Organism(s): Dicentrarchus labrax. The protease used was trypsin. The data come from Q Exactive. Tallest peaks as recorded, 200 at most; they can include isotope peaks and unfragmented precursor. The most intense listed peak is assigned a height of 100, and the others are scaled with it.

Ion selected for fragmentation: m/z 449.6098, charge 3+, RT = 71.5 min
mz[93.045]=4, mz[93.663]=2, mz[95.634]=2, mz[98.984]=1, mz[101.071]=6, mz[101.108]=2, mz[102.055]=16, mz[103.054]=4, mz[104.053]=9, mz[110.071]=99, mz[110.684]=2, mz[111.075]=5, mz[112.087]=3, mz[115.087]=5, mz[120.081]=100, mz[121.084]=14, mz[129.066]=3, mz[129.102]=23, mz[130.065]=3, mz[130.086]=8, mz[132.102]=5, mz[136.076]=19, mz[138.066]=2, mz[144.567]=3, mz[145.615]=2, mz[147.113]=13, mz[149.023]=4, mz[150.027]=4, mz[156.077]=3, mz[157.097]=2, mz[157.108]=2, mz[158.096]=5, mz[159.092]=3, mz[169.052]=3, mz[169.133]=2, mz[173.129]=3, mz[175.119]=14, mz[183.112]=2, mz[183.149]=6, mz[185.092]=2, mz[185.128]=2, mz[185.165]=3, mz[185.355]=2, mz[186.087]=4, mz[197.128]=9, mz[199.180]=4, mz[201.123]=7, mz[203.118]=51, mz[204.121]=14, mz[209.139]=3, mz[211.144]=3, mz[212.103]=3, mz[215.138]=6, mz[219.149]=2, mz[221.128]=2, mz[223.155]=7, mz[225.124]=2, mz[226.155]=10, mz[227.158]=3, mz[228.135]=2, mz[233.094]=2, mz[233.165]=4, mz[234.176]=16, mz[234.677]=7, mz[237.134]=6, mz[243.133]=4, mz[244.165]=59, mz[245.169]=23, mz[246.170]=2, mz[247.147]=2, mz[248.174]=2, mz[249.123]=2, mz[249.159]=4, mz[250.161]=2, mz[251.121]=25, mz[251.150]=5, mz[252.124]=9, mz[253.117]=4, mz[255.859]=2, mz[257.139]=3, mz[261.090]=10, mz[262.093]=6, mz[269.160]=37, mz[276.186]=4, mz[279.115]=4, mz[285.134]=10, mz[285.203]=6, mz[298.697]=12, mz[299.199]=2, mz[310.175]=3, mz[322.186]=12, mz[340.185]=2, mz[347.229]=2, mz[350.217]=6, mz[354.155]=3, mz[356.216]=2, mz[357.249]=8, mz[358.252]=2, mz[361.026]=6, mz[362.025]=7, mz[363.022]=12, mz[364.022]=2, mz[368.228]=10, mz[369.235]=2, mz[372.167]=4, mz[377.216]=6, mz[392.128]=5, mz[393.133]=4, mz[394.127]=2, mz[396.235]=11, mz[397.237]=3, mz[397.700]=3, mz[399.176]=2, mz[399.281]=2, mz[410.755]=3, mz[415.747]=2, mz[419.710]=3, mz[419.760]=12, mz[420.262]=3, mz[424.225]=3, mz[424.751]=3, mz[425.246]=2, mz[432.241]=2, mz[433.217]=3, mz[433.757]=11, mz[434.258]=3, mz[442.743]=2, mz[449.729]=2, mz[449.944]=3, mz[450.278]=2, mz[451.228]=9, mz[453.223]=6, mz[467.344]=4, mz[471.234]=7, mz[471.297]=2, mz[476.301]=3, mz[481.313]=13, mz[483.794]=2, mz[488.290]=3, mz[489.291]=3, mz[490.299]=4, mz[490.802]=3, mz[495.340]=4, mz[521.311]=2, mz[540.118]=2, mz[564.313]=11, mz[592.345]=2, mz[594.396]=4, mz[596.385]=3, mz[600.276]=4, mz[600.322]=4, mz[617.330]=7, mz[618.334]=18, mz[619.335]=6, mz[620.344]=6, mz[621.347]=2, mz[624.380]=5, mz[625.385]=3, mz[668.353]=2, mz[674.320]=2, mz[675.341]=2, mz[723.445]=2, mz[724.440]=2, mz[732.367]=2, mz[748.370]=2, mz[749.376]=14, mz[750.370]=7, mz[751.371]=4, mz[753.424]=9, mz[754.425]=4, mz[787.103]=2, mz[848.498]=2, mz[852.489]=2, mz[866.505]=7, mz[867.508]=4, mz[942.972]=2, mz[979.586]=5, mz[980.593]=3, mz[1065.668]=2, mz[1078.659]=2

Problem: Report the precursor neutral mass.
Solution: Multiplying (m/z − 1.00728) by 3 gives a neutral mass of 1345.808 Da.

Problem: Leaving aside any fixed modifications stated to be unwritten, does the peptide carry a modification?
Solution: Negative.

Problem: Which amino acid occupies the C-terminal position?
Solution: L/I (leucine or isoleucine).

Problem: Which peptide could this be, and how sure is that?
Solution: {"RKPLEEIIVHI": "very strong"}

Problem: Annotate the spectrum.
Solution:
| m/z | ion |
|---|---|
| 101.108 | imm K |
| 102.055 | imm E |
| 110.071 | imm H |
| 111.075 | imm H M+1 |
| 112.087 | imm R-NH3 |
| 132.102 | y1 |
| 248.174 | b4²⁺ |
| 251.150 | y2-H2O |
| 269.160 | y2 |
| 285.203 | b2 |
| 340.185 | internal-PLE |
| 350.217 | y3-H2O |
| 356.216 | internal-EII |
| 368.228 | y3 |
| 369.235 | y3 M+1 |
| 377.216 | b6²⁺ |
| 424.751 | b7-H2O²⁺ |
| 425.246 | b7-NH3²⁺ |
| 433.757 | b7²⁺ |
| 434.258 | b7²⁺ M+1 |
| 467.344 | a4 |
| 481.313 | y4 |
| 490.299 | b8²⁺ |
| 490.802 | b8²⁺ M+1 |
| 495.340 | b4 |
| 594.396 | y5 |
| 596.385 | a5 |
| 624.380 | b5 |
| 625.385 | b5 M+1 |
| 723.445 | y6 |
| 753.424 | b6 |
| 754.425 | b6 M+1 |
| 848.498 | b7-H2O |
| 852.489 | y7 |
| 866.505 | b7 |
| 867.508 | b7 M+1 |
| 979.586 | b8 |
| 980.593 | b8 M+1 |
| 1078.659 | b9 |

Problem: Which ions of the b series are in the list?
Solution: b2, b4, b5, b6, b7, b8 and b9.

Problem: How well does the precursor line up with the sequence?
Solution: m/z calculated: 449.6100. Resulting error: -0.4 ppm.